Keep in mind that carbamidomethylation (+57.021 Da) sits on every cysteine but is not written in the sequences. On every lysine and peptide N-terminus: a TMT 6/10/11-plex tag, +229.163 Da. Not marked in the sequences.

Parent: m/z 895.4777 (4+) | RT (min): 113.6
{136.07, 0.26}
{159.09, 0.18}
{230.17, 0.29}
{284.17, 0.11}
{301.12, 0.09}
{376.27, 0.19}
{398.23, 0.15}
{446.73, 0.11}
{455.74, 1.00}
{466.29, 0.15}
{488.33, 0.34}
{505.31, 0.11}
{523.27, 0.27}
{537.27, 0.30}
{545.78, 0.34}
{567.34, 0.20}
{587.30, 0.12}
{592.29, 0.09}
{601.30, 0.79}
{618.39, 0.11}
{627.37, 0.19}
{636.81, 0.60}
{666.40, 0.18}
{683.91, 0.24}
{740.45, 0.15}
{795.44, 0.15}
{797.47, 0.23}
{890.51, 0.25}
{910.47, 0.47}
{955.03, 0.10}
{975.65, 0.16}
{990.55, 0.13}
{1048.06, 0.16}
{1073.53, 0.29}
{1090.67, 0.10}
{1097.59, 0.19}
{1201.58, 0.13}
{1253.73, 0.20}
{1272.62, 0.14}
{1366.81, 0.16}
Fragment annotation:
mz,ion
455.74,b6++
601.30,b8++
636.81,b9++
910.47,b6
488.33,y4++
537.27,b7++
230.17,cleaved tag
1073.53,b7
136.07,imm. Y
890.51,y10++
683.91,y7++
797.47,y9++
567.34,b3
1253.73,y6
1097.59,y14++
627.37,y6++
376.27,y1
159.09,imm. W
666.40,b4
1048.06,y13++
975.65,y4
1366.81,y7
466.29,b2
795.44,b5
740.45,y8++
398.23,b5++
1272.62,b9
1201.58,b8
990.55,y12++
446.73,b6-H2O++
505.31,y2
284.17,b3++
618.39,y3
955.03,y11++
1090.67,y5
592.29,b8-H2O++
301.12,internal WN
Suggested sequence: VHTVEDYQAIVDAEWNILYDKLEK 0.99
Molecular formula: C156[13C]12H259N34[15N]3O48; Calculated mass: 3577.9277 Da; Error: -12.8 ppm; Bond coverage: 22 of 23; Source protein: T-complex protein 1 subunit eta (Cct7, P80313); Residues: 257-280; Species: Mus musculus

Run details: The sample comes from Mus musculus. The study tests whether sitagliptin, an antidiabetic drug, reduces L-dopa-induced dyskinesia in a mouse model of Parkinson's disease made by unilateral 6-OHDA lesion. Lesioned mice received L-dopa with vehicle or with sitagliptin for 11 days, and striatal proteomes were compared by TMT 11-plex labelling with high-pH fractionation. Conditions of this sample: run type: fraction series; material: striatum; mixed conditions: vehicle + L-dopa and sitagliptin + L-dopa; fraction: fraction 07. Protein cleavage by trypsin. Precursors were fragmented using HCD; instrument: Orbitrap Exploris 240.